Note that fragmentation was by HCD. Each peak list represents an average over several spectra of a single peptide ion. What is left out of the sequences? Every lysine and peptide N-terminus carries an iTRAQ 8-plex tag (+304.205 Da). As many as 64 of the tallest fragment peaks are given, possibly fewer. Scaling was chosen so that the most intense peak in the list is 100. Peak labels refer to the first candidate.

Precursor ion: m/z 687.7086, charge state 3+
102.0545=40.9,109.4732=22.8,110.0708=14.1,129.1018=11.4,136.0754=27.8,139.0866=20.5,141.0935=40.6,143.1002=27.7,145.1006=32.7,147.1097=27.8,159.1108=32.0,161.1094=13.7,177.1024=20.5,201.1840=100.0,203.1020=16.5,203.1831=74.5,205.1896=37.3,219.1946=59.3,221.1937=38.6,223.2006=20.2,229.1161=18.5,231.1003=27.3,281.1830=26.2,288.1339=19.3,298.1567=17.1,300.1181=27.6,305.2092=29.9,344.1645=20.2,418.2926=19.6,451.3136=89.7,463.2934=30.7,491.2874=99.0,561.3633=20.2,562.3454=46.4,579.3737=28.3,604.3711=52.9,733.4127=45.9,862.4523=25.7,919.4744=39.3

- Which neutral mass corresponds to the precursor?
  Multiplying (m/z − 1.00728) by 3 gives a neutral mass of 2060.104 Da.

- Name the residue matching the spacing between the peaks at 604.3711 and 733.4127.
  gap=129.0416; residue=glutamate (E); residue mass=129.0426

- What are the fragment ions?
  451.3136 [y1], 579.3737 [y2], 491.2874 [b1], 604.3711 [b2], 733.4127 [b3], 862.4523 [b4], 919.4744 [b5], 561.3633 [y2-H2O], 562.3454 [y2-NH3], 463.2934 [a1], 102.0545 [imm(E)], 305.2092 [intact tag]

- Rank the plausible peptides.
  WLEEGFTESVQK
Match probability: 0.99

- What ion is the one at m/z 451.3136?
  Identity of m/z 451.3136: y1 - the last residue (K), charge 1+.